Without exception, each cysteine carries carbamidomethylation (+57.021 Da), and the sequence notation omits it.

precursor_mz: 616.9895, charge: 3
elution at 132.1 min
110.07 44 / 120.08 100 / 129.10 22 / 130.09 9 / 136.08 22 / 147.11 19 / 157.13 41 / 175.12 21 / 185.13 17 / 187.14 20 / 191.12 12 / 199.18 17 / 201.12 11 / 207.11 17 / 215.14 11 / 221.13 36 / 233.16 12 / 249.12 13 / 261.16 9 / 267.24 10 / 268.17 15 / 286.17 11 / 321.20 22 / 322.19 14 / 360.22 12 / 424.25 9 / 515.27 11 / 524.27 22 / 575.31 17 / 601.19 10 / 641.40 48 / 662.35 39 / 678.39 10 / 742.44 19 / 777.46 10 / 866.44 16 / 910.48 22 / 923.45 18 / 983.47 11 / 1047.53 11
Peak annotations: imm F = 120.08; y1-H2O = 129.10; y1-NH3 = 130.09; y1 = 147.11; a2 = 157.13; b2 = 185.13; internal LT-CO = 187.14; y2-NH3 = 201.12; internal LT = 215.14; b3-H2O = 268.17; b3 = 286.17; y7++ = 321.20; y4 = 360.22; internal PALAA = 424.25; y7 = 641.40; y8 = 742.44
Putative IDs:
- ALTISFDETETPALAAAK 90%
Elemental formula: C82H133N19O29 | Precursor mass error: -2.7 ppm | Explained intensity: 48% | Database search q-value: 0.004 | Observed mass: 1847.947 Da

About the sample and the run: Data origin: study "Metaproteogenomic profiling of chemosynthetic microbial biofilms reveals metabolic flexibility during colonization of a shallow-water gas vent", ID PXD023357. The sample was digested using trypsin.